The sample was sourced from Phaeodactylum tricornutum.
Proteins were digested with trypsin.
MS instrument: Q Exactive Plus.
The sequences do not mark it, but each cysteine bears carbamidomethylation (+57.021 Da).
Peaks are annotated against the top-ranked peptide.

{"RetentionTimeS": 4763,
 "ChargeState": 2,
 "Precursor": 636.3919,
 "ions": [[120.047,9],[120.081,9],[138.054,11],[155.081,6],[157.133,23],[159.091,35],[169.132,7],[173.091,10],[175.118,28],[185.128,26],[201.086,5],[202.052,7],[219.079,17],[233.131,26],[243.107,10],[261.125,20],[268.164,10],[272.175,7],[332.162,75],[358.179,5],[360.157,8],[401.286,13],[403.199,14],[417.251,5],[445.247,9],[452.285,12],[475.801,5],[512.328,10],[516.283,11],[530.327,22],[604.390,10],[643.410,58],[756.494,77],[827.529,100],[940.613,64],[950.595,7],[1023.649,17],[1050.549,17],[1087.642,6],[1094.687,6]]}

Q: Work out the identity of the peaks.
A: a(2) at 157.13, y(1) at 175.12, b(2) at 185.13, int. AM[+15.9949] at 219.08, int. M[+15.9949]L-CO at 233.13, int. M[+15.9949]L at 261.13, b(3)-CH4SO at 268.16, b(3) at 332.16, y(3) at 401.29, int. AM[+15.9949]LA at 403.20, a(4) at 417.25, b(4) at 445.25, b(5)-CH4SO at 452.29, b(5) at 516.28, y(4) at 530.33, prec-CH4SO 2+ at 604.39, y(5) at 643.41, y(6) at 756.49, y(7) at 827.53, y(8) at 940.61, y(9)-CH4SO at 1023.65, y(9) at 1087.64, y(10)-CH4SO at 1094.69

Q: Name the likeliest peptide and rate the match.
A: LAM[+15.9949]LAILELLR (near certain, 99%)